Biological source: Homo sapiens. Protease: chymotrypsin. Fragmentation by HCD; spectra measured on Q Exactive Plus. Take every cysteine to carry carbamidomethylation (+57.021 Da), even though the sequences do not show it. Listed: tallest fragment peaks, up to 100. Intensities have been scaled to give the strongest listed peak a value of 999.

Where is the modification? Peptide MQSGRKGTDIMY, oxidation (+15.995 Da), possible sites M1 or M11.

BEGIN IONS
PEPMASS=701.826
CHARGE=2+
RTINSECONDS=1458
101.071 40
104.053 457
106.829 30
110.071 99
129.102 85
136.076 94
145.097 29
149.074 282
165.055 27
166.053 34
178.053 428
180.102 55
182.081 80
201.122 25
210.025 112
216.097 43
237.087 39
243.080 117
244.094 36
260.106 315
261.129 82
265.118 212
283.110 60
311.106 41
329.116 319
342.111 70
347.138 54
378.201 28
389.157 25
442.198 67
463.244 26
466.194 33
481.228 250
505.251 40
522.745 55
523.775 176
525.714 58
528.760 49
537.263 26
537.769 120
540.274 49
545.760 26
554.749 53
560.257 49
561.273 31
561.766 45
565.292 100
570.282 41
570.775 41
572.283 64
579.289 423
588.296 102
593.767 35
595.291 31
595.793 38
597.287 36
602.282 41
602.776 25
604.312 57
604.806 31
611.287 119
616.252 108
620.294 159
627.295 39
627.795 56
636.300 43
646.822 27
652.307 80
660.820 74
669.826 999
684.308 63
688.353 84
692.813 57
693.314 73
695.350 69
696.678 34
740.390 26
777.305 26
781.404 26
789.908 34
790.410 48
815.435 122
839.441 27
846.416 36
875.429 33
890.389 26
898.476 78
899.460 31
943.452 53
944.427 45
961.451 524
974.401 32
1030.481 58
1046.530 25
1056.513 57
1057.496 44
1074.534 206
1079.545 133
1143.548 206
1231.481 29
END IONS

What is seen for b2 at 260.106, y2 at 329.116 and b9 at 961.451 fits M11 and does not fit M1. The location is M11: MQSGRKGTDIM[Oxidation]Y.

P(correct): 99%
Matched peaks:
  101.071 Q immonium
  104.053 M immonium
  136.076 Y immonium
  182.081 y1
  243.080 b2-NH3
  260.106 b2
  265.118 y2-CH4SO
  311.106 y2-H2O
  329.116 y2
  347.138 b3
  378.201 y3-CH4SO
  442.198 y3
  481.228 b9(2+)
  528.760 y9(2+)
  537.769 b10(2+)
  560.257 b5
  602.282 b11-H2O(2+)
  602.776 b11-NH3(2+)
  611.287 b11(2+)
  627.295 y11-H2O(2+)
  627.795 y11-NH3(2+)
  636.300 y11(2+)
  669.826 prec-CH4SO(2+)
  688.353 b6
  692.813 prec-H2O(2+)
  693.314 prec-NH3(2+)
  846.416 b8
  944.427 b9-NH3
  961.451 b9
  1056.513 y9
  1074.534 b10
  1079.545 y10-CH4SO
  1143.548 y10